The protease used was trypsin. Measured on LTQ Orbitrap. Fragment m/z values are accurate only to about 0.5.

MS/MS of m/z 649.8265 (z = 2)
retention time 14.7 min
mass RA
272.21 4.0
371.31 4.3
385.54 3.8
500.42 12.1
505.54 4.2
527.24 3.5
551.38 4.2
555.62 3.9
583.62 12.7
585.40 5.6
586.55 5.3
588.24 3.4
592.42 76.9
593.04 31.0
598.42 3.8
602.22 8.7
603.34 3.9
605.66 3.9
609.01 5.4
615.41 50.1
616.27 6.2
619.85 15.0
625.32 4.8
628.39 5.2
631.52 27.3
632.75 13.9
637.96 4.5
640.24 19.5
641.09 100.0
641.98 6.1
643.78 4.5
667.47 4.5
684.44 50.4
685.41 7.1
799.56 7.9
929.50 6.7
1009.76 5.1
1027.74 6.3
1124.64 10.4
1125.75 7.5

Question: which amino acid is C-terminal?
Arginine, R.

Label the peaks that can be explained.
684.44 y6+, 799.56 y7+, 1027.74 y9+, 592.42 y10++, 272.21 b2+, 371.31 b3+, 500.42 b4+, 615.41 b5+, 1124.64 b10+, 667.47 y6-NH3+, 1009.76 y9-H2O+, 598.42 b5-NH3+, 583.62 y10-H2O++ or y5+, 641.09 precursor-H2O++, 616.27 b5+ M+1, 685.41 y6+ M+1, 1125.75 b10+ M+1

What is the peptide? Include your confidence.
  DRVEDTLSAHR (confidence 99%)